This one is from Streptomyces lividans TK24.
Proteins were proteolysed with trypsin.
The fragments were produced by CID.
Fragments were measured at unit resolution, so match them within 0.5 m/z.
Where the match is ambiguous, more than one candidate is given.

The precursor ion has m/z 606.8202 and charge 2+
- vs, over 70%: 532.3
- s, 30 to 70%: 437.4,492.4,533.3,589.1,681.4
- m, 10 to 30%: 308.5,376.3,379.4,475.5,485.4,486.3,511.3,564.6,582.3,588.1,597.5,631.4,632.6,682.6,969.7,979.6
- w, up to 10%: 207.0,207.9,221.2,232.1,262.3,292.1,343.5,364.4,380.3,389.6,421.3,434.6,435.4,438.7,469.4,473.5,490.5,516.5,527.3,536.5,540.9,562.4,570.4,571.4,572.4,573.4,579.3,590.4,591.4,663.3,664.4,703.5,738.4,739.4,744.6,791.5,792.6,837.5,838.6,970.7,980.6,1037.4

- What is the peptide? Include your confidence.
    DGAPQLVGVNSR (near certain, 99%)

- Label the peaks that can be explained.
  262.3 y(2) | 376.3 y(3) | 469.4 b(5) | 475.5 y(4) | 485.4 y(9)++ | 532.3 y(5) | 533.3 y(5) isotope | 582.3 b(6) | 631.4 y(6) | 663.3 b(7)-H2O | 681.4 b(7) | 738.4 b(8) | 744.6 y(7) | 837.5 b(9) | 838.6 b(9) isotope | 969.7 y(9) | 970.7 y(9) isotope

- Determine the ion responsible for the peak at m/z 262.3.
  The signal at m/z 262.3 is annotated y(2): the last 2 residues (SR), charge 1+.

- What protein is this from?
  Hydrolase (SLIV_07590, A0ABN4DRY3), residues 207 to 218.